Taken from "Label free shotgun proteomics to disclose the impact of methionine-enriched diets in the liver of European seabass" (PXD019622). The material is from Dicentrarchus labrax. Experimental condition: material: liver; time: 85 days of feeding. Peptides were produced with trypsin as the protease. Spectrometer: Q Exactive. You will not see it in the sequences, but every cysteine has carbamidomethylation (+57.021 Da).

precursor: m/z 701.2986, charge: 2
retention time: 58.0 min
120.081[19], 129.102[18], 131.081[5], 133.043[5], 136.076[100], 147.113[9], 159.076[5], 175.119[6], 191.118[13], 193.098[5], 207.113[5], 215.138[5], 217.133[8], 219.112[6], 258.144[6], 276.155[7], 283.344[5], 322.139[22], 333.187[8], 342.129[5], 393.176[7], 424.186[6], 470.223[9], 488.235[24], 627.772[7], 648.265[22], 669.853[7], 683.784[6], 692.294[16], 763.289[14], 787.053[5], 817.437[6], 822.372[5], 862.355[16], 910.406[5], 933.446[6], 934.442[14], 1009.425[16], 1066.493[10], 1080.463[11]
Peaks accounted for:
y1: 147.113
y2: 276.155
y4: 488.235
y5: 648.265
y6: 763.289
y7: 862.355
y8: 1009.425
y9: 1080.463
b2: 159.076
b3: 322.139
b4: 393.176
y1-H2O: 129.102
y2-H2O: 258.144
y4-H2O: 470.223
a2: 131.081
prec-H2O++: 692.294
int. AF-CO: 191.118
int. AF: 219.112
int. PDE: 342.129
imm. F: 120.081
imm. C(cam): 133.043
imm. Y: 136.076
Sequences that fit:
  TGYAFVDCPDEK (90%)
Modified residues: only the fixed ones
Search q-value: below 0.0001
From protein: Insulin-like growth factor 2 mRNA binding protein 3 (igf2bp3, A0A8C4EHL6)
Measured neutral mass: 1400.583 Da